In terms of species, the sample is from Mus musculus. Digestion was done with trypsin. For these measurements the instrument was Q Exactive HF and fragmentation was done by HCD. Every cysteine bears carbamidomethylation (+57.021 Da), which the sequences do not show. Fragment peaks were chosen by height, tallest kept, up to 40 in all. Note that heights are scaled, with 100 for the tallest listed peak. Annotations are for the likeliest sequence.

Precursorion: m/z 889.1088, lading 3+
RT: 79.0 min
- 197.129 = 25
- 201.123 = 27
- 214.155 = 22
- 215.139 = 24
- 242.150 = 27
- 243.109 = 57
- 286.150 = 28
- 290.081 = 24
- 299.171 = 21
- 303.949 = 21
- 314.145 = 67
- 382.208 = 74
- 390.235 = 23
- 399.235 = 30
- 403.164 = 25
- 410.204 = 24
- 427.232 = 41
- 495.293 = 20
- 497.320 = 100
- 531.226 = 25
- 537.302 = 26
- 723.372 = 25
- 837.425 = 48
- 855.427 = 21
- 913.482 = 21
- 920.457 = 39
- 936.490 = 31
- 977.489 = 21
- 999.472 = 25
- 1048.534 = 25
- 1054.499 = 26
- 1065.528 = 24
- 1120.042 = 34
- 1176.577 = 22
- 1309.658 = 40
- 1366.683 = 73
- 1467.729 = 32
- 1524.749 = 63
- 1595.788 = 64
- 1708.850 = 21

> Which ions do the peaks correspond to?
y3 +KDK 390.235; y4 +F 537.302; y5 +W 723.372; y6 +N 837.425; y7 +V 936.490; y8 +E 1065.528; y10 +PF 1309.658; y11 +G 1366.683; y12 +T 1467.729; y13 +G 1524.749; y14 +A 1595.788; y15 +I 1708.850; y17 2+ +CE 999.472; y19 2+ +LQ 1120.042; y20 2+ +L 1176.577; b3 +GAN 243.109; b4 +A 314.145; b5 +L 427.232; y18-H2O 2+ 1054.499; b5-NH3 410.204; a4 286.150; a5 399.235; LQ-CO internal 214.155; LQ internal 242.150; CE internal 290.081; NAL internal 299.171; CEI internal 403.164; LQCE internal 531.226

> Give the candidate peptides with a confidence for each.
GANALLQCEIAGTGPFEVNWFKDK (confidence 99%)

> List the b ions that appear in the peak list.
b3, b4 and b5.

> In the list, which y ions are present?
y3, y4, y5, y6, y7, y8, y10, y11, y12, y13, y14, y15, y17, y19 and y20.